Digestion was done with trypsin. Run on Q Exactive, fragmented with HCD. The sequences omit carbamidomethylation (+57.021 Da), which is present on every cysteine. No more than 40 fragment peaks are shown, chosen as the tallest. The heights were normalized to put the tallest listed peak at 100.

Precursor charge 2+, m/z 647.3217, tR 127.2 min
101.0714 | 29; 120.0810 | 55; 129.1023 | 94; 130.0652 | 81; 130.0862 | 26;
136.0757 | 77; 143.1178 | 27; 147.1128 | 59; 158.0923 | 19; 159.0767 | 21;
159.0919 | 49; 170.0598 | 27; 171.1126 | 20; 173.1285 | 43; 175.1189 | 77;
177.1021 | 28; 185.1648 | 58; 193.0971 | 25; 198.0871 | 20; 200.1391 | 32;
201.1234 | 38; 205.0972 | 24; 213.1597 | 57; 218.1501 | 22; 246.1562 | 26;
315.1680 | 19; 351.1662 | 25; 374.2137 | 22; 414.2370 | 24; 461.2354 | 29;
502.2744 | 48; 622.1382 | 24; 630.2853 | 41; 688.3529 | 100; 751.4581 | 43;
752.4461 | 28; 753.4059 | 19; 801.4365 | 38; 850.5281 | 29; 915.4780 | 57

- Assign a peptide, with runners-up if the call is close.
  ASGYNLWQQAR
Estimated confidence: almost certain, 99%

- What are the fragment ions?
  101.07: immonium Q, 136.08: immonium Y, 158.09: y1-NH3, 159.08: b2, 159.09: immonium W, 175.12: y1, 198.09: b3-H2O, 246.16: y2, 374.21: y3, 502.27: y4, 688.35: y5, 801.44: y6, 915.48: y7